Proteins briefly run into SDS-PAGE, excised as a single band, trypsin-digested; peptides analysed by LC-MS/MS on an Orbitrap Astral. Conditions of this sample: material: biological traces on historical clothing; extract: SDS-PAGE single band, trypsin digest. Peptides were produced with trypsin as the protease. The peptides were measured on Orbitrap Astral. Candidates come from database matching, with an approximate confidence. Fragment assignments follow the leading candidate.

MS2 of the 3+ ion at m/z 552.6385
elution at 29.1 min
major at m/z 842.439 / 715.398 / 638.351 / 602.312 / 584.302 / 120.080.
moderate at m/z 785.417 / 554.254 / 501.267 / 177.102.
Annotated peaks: {"y6": 638.35, "y7 +F": 785.42, "y8 +G": 842.44, "b5": 501.27, "b6 +T": 602.31, "b7 +L": 715.40, "b6-H2O": 584.30, "immonium F": 120.08}
Peptide matches:
* KGDTVTLVGFGTFSVK (probable, 90%)
Chemical formula: C76H122N18O23
Calculated mass: 1654.8930 Da
Mass error: +0.4 ppm
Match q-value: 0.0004